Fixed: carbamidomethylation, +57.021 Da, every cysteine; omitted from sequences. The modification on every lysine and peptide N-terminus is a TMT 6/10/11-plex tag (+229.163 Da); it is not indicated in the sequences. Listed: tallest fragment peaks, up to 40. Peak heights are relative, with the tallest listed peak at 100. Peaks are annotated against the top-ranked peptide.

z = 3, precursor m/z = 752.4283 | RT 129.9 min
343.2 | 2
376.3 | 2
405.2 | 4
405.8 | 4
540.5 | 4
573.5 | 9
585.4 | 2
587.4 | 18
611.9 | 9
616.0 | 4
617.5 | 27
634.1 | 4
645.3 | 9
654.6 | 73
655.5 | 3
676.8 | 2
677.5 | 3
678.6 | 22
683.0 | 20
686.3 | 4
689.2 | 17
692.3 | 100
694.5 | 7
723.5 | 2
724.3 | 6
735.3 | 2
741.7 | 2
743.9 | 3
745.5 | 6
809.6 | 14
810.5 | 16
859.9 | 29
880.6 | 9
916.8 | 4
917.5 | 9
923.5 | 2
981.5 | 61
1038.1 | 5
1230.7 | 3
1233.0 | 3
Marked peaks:
mz,ion
724.3,y10(2+)
694.5,b4
809.6,b5
689.2,b8(2+)
745.5,b9(2+)
859.9,b11(2+)
573.5,b11(3+)
611.9,b12(3+)
981.5,b13(2+)
654.6,b13(3+)
692.3,b14(3+)
Suggested sequence: HDIVDPIKLEVDQIY (99%)
PTMs: only the fixed ones; Explained intensity: 63%; Backbone bonds with an ion: 8 of 14; From protein: UDP-glucuronic acid decarboxylase 1 (PAPYR_10609, A0ABQ8U5L2); Protein positions: 68-82; Measured neutral mass: 2254.263 Da; Peptide ends: one end was not made by the enzyme; Order taken from the database: H1-V4, P6-K8, E10-V11

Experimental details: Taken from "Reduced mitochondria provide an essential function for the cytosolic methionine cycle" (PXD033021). Taxonomy: Paratrimastix pyriformis. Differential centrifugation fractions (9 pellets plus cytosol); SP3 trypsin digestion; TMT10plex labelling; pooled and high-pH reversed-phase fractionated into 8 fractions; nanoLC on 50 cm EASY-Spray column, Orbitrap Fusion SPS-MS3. Conditions of this sample: material: cells; tmt channels: differential centrifugation subcellular fractions (LOPIT). Proteins were proteolysed with trypsin. Precursors were fragmented using CID; instrument: Orbitrap Fusion. Fragment m/z values are accurate only to about 0.5.